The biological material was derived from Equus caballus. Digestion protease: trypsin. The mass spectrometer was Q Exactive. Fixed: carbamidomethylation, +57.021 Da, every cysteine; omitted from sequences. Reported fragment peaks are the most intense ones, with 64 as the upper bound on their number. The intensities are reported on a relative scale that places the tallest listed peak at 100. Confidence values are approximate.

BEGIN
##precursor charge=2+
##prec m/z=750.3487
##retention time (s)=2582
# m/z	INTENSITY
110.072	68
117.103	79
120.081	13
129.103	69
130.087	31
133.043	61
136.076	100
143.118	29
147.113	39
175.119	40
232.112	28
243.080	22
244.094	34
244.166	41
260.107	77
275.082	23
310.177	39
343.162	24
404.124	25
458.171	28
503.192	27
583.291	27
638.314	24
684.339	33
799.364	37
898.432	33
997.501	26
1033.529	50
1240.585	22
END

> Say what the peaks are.
147.113 is y1; 310.177 is y2; 583.291 is y4; 684.339 is y5; 799.364 is y6; 898.432 is y7; 997.501 is y8; 1240.585 is y10; 260.107 is b2; 503.192 is b4; 129.103 is y1-H2O; 130.087 is y1-NH3; 232.112 is a2; 244.094 is NE internal; 275.082 is CN internal; 343.162 is NEV internal; 404.124 is CNE internal; 133.043 is C(cam) immonium; 136.076 is Y immonium

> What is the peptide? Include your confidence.
VCNEVVDTCLYK - confident

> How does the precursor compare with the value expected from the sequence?
The error is +2.2 ppm relative to the theoretical m/z of 750.3471.

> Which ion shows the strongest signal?
Assignment for m/z 136.076: Y immonium, i.e. the immonium ion of tyrosine.

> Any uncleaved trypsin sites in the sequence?
It has none.